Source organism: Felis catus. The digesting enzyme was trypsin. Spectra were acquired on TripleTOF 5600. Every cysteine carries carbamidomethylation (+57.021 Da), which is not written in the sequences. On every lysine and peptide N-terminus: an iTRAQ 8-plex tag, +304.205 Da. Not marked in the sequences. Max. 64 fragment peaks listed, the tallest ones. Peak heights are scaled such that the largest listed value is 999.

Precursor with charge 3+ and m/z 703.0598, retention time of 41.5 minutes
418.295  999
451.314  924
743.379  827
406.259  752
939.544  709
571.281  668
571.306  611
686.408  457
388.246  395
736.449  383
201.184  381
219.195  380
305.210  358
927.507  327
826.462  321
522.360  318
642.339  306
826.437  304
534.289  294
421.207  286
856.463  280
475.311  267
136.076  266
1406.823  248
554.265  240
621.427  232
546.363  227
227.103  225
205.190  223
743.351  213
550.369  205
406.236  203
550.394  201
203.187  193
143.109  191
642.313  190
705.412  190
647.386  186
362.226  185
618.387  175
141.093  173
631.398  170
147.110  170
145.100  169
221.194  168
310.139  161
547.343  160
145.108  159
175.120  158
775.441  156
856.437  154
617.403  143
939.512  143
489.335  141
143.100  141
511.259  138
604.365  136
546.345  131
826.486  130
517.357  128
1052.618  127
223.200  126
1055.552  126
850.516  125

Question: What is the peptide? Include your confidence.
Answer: TPPPELLQALTAPGGGQR
Chance of being right: 0.99
Not ruled out: none

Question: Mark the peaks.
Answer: y1 at 175.120; y6 at 571.306; y7 at 642.339; y8 at 743.379; y9 at 856.463; y10 at 927.507; y11 at 1055.552; b1 at 406.259; b5 at 826.462; b6 at 939.544; b7 at 1052.618; y6-NH3 at 554.265; a2 at 475.311; int PPPE at 421.207; int PPPEL at 534.289; cleaved tag at 305.210

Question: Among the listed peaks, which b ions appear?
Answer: b1, b5, b6 and b7.